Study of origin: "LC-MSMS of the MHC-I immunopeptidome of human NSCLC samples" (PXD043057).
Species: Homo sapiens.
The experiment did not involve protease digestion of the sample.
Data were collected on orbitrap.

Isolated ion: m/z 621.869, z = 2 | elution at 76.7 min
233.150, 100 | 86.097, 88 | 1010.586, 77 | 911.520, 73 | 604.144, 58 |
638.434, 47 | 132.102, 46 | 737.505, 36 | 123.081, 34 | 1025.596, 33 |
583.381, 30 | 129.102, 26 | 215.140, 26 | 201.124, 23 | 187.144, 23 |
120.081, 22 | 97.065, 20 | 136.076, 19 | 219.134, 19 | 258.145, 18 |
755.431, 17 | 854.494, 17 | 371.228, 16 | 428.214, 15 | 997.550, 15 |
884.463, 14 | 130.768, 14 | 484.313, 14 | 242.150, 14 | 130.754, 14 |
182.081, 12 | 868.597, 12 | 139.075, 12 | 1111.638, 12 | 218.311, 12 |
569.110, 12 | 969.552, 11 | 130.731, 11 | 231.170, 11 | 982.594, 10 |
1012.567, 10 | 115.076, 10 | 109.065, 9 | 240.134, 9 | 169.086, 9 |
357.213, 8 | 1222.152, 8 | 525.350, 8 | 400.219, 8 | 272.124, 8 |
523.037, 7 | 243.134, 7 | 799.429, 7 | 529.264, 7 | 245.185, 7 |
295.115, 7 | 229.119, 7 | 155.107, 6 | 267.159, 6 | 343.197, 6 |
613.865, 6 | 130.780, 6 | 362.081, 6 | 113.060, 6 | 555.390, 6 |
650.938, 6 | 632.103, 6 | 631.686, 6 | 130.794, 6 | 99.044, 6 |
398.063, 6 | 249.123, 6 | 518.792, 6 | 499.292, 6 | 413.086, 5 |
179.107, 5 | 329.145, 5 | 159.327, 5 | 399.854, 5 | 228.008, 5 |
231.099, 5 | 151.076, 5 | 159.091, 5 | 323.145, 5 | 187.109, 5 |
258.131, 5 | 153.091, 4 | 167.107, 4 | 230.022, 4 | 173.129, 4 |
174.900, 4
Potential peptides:
1) KEILVGDVGVTI | 99%
Theoretical neutral mass: 1241.7231 Da | Matched intensity: 41% | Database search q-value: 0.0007 | Protein: Destrin (DSTN, P60981) | Protein positions: 53-64 | Observed mass: 1241.723 Da
Identified fragments:
imm L/I 86.097
y1 132.102
y2-H2O 215.140
y2 233.150
b2-H2O 240.134
b2 258.145
int VGD 272.124
int GDVG 329.145
int VGVT 357.213
b3 371.228
b4 484.313
a5 555.390
b5 583.381
b7 755.431
b8 854.494
b9 911.520
a10 982.594
b10 1010.586
b11 1111.638